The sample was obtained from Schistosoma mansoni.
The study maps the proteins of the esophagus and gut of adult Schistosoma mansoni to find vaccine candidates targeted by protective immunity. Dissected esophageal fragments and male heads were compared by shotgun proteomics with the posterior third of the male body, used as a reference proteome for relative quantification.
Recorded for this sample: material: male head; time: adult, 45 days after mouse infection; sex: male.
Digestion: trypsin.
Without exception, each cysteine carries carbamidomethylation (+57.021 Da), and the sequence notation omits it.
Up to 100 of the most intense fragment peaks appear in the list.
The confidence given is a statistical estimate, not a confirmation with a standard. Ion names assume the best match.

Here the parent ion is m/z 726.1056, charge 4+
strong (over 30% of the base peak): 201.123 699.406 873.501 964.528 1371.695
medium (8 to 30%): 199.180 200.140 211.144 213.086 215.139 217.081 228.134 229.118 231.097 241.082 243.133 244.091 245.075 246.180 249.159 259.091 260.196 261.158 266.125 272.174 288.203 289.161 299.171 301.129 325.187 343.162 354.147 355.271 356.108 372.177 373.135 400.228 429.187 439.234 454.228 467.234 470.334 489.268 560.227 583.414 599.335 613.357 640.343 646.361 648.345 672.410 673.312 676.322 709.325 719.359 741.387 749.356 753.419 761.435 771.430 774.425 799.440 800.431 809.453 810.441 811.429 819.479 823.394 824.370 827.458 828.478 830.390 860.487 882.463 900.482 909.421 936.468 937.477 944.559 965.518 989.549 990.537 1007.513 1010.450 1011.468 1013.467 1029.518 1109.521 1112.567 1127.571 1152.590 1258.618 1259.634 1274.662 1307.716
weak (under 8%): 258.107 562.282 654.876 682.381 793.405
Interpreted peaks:
246.18	y2
325.19	PIN internal
343.16	NEV internal
355.27	b3
372.18	LEE internal
373.14	DEQ internal
400.23	b6++
429.19	YHQ internal
454.23	PINE internal
489.27	y4
560.23	MYHQ internal
613.36	b5
682.38	y6-NH3
699.41	y6
741.39	y12-H2O++
799.44	b6
809.45	y7-H2O
810.44	y7-NH3
827.46	y7
882.46	b7-H2O
900.48	b7
964.53	y8
1029.52	b8
1127.57	y9
1258.62	y10
1371.70	y11
Best hit: KLLEEWTEEDEQLMYHQPINEVK
P(correct): 0.99
Elemental formula: C129H197N31O43S
Explained intensity: 31%
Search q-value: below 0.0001
Protein match: ATP synthase subunit b (G4VJX8)
Position in protein: 162-184
Protein's organism: Schistosoma mansoni
Observed mass: 2900.393 Da
Order not shown by the fragments: K1-L3, E9-Q12, P18-I19, N20-E21, V22-K23